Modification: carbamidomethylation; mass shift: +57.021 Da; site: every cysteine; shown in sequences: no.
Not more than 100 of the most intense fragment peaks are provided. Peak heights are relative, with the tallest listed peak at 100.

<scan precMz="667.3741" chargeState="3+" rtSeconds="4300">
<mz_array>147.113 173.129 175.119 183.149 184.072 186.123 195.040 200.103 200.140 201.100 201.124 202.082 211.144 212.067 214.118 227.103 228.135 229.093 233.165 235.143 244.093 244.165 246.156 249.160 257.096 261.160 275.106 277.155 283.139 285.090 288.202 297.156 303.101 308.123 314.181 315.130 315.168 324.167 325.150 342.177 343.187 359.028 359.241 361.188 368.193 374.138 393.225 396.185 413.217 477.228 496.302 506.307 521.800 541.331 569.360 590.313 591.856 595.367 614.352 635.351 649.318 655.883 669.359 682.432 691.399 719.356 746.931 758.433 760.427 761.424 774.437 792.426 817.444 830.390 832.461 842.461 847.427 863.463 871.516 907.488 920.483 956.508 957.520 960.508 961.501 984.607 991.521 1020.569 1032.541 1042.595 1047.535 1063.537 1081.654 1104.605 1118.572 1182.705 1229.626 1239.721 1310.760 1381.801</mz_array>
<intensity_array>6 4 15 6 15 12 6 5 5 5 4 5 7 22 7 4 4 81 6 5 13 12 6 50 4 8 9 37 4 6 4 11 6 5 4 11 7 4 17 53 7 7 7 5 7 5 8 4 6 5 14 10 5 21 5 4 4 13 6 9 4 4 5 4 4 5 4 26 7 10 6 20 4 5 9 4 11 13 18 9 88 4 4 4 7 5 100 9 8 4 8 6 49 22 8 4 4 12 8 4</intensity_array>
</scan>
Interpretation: LYVDQAAGTPLLYVHALR
How sure: very high, 99%
PTMs: none
Molecular formula: C93H146N24O25
Calculated monoisotopic mass: 1999.0891 Da
Mass error: +5.7 ppm
Backbone bonds with an ion: 14 of 17
From protein: Proto-oncogene tyrosine-protein kinase receptor Ret (RET, P07949)
Precursor neutral mass: 1999.100 Da
Order taken from the database: L1-Y2, V3-Q5
Peak labels: 175.119 [y1], 200.103 [internal AAG], 249.160 [a2], 277.155 [b2], 288.202 [y2], 315.130 [internal DQA], 359.241 [y3], 496.302 [y4], 541.331 [y9^2], 591.856 [y10^2], 595.367 [y5], 655.883 [y12^2], 691.399 [y13^2], 758.433 [y6], 871.516 [y7], 984.607 [y8], 1081.654 [y9], 1182.705 [y10], 1239.721 [y11], 1310.760 [y12], 1381.801 [y13]

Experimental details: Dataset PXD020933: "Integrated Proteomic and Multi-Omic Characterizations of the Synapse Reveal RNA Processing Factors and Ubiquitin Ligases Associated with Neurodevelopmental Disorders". Species in the dataset: Homo sapiens and Mus musculus. Sample details: strain: hiPSC-derived induced neurons; material: induced neurons; time: 3 weeks; extract: postsynaptic density fraction. The peptides result from digestion with trypsin. Note that the data were acquired on Q Exactive with HCD fragmentation.